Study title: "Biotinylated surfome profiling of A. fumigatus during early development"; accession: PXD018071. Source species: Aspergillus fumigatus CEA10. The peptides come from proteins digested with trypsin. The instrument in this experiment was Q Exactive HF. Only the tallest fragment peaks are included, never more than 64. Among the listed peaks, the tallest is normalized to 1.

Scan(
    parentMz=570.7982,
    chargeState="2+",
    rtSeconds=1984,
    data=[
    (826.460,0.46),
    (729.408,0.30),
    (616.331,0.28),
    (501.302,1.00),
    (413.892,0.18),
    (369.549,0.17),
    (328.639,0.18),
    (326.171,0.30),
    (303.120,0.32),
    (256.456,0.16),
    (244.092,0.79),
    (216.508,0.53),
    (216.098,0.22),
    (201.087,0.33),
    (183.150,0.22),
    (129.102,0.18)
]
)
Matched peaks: 501.302: y5+; 616.331: y6+; 729.408: y7+; 826.460: y8+; 244.092: b3+; 129.102: y1-H2O+; 216.098: a3+; 201.087: internal EA; 326.171: internal PLD
Candidate: GGEAPLDPASVK (prob. 90%)
Modified residues: none; Share of listed intensity explained: 69%; Bonds covered: 5 of 11; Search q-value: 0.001; Protein match: D-lactate dehydratase (KXV57_008370, A0A229XXB6); Measured neutral mass: 1139.582 Da; Order taken from the database: G1-E3, P8-K12